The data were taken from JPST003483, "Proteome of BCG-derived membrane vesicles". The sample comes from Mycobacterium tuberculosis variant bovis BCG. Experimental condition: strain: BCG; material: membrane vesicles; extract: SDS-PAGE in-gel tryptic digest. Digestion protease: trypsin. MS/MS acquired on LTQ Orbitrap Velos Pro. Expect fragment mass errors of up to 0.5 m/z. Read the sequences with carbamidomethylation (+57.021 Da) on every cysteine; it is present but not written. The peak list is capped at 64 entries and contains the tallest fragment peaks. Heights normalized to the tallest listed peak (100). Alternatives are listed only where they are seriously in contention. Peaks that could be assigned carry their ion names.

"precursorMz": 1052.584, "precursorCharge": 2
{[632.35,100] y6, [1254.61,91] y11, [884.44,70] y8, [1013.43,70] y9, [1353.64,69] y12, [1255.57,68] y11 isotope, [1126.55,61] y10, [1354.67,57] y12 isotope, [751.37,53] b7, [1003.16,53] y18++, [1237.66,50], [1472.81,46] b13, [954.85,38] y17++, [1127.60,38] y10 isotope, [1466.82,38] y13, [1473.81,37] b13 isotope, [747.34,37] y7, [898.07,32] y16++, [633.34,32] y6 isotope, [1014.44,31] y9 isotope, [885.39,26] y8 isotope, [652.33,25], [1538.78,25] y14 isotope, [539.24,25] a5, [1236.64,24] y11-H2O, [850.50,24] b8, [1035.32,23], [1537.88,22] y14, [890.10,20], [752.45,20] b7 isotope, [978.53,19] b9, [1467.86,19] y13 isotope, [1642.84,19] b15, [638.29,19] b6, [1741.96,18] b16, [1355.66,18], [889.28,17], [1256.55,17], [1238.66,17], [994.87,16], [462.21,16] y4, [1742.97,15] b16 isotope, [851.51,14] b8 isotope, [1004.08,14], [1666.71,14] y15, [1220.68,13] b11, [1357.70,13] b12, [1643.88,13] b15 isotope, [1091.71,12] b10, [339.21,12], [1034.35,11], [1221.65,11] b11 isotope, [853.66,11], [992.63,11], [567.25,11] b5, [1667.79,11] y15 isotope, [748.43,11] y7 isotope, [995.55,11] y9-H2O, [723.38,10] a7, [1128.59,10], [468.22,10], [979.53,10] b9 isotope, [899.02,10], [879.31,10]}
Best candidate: VPIQEALVQLEHDGIVSTR (confidence 90%)
PTMs: none
Intensity explained: 83%
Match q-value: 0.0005
Protein's organism: Mycobacterium tuberculosis
Residues the ladder does not order: G14-I15, S17-R19